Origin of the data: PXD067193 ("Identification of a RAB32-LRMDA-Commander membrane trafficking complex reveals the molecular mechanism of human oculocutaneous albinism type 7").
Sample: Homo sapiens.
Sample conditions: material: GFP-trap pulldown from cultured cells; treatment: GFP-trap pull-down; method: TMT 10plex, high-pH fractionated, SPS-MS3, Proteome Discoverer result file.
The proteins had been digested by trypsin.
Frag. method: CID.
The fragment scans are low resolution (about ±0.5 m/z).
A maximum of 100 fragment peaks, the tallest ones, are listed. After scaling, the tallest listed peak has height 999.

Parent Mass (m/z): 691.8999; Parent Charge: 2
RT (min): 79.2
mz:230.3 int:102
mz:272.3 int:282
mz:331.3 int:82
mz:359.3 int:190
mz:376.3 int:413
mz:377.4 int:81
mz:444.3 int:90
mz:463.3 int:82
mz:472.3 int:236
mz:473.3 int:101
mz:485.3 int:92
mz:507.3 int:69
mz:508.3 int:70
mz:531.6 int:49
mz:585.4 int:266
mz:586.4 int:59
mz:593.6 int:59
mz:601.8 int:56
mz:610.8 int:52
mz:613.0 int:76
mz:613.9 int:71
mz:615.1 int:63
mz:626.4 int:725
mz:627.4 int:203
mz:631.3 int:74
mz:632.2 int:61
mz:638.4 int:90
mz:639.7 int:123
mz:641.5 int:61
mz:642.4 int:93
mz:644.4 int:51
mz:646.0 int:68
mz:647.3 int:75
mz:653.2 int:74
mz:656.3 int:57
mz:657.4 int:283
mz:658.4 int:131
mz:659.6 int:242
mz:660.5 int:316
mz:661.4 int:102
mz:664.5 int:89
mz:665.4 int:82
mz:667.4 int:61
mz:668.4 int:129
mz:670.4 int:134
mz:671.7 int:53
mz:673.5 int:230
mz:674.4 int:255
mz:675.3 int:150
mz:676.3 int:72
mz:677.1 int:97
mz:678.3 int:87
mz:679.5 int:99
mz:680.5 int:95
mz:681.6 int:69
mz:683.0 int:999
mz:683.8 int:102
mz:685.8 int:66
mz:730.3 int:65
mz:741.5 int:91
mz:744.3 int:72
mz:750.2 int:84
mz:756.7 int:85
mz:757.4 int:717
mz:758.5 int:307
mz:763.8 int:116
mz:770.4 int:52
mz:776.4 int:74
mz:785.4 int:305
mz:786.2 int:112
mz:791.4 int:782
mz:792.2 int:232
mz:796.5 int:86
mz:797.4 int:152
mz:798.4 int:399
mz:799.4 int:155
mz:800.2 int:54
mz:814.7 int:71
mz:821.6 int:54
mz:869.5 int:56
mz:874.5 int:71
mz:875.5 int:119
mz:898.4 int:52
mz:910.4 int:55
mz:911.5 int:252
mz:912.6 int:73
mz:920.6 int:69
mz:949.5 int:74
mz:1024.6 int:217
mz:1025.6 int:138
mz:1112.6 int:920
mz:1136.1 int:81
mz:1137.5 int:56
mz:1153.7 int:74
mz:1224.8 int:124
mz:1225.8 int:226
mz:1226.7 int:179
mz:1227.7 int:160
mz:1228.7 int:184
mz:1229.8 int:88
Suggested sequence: [+229.1629]-ELIGDYSK[+229.1629] (prob. 99%)
Modified residues: a TMT 6/10/11-plex tag on the N-terminus and a TMT 6/10/11-plex tag on K8
Calculated mass: 1381.7859 Da
Error: -0.5 ppm
Intensity explained: 39%
Backbone bonds with an ion: 7 of 7
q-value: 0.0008
Protein: M-phase inducer phosphatase 2 (CDC25B, P30305)
Position in protein: 391-398
Precursor neutral mass: 1381.785 Da
Explained peaks: a1 331.3; b1 359.3; y1 376.3; y1 iso1 377.4; a2 444.3; y2 463.3; b2 472.3; b2 iso1 473.3; b3 585.4; b3 iso1 586.4; y3 626.4; y3 iso1 627.4; b4 642.4; prec-H2O^2 683.0; y4 741.5; b5 757.4; b5 iso1 758.5; y5 798.4; y5 iso1 799.4; y6 911.5; y6 iso1 912.6; b6 920.6; y7 1024.6; y7 iso1 1025.6